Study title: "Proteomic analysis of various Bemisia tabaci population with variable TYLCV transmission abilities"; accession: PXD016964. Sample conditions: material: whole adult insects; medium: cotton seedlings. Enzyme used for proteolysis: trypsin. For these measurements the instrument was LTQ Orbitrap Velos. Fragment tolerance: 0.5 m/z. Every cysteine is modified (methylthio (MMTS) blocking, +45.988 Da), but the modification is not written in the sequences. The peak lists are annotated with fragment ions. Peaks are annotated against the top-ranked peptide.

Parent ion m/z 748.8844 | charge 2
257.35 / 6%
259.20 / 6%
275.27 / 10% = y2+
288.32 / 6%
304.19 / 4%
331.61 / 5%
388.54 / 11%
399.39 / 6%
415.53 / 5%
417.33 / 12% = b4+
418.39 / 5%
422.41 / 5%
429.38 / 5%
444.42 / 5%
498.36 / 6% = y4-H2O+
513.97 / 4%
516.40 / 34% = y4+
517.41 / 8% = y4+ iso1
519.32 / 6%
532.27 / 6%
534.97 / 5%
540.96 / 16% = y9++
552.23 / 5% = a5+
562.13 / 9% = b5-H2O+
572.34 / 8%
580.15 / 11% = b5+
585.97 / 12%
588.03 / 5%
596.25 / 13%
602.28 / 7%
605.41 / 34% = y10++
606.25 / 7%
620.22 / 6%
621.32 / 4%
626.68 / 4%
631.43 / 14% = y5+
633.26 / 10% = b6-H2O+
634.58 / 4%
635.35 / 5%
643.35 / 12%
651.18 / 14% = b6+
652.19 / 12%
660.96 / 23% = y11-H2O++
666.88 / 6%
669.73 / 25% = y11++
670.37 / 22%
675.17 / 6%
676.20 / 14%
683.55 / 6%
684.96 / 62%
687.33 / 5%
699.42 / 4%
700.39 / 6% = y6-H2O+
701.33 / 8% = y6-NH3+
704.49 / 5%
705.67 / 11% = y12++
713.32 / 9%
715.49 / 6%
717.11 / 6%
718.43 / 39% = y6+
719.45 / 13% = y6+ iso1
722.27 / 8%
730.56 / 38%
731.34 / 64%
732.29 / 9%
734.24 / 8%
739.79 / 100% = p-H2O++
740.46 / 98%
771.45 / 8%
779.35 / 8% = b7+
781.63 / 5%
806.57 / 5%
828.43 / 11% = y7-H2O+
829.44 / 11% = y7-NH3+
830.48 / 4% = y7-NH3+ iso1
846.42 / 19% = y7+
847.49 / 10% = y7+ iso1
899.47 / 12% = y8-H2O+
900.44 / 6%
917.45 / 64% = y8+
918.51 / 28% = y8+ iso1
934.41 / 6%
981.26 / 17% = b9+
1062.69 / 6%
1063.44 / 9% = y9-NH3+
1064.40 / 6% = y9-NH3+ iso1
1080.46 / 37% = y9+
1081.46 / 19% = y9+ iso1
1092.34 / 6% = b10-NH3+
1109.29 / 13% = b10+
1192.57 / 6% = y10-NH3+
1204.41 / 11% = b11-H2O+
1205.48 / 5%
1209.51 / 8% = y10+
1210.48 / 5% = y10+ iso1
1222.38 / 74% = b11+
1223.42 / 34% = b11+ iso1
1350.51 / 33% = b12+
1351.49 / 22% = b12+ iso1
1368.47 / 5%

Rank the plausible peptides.
SAEEYAQSDKIKK, probability 0.99

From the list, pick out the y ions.
y2, y4, y5, y6, y7, y8, y9, y10, y11 and y12.